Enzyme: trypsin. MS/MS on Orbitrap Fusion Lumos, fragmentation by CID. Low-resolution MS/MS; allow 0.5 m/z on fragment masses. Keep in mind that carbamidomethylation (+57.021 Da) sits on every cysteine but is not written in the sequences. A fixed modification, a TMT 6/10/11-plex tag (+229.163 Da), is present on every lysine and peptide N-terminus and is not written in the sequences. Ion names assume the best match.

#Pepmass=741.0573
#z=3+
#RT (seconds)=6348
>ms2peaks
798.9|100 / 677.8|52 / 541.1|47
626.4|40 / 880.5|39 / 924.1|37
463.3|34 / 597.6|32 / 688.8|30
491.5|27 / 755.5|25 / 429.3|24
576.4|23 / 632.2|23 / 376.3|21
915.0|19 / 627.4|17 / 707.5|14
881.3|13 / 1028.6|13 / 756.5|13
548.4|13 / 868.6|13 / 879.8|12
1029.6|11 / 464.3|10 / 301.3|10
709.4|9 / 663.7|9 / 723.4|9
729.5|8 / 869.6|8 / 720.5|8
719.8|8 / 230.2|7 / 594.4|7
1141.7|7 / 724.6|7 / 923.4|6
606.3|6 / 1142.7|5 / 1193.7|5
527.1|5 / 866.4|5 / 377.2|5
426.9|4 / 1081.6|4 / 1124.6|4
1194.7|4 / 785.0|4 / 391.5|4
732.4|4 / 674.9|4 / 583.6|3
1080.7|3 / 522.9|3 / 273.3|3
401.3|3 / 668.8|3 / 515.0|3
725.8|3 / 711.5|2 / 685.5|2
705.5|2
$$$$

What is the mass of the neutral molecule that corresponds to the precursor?
2220.150 Da, from (m/z − 1.00728) × 3.

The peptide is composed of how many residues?
Number of residues: 15.

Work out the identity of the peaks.
376.3 = y1; 463.3 = y2; 626.4 = y3; 755.5 = y4; 868.6 = y5; 1028.6 = y6; 515.0 = y6++; 1141.7 = y7; 685.5 = y9++; 426.9 = b6++; 491.5 = b7++; 1080.7 = b8; 541.1 = b8++; 1193.7 = b9; 597.6 = b9++; 677.8 = b10++; 798.9 = b12++; 923.4 = b14++; 1124.6 = y7-NH3; 301.3 = a1; 377.2 = y1 isotope; 464.3 = y2 isotope; 627.4 = y3 isotope; 756.5 = y4 isotope; 869.6 = y5 isotope; 1142.7 = y7 isotope; 1194.7 = b9 isotope

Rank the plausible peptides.
VEAHDAEVLCLEYSK (prob. 99%)

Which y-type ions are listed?
y1, y2, y3, y4, y5, y6, y7 and y9.

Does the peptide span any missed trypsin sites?
None.

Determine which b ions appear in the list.
b6, b7, b8, b9, b10, b12 and b14.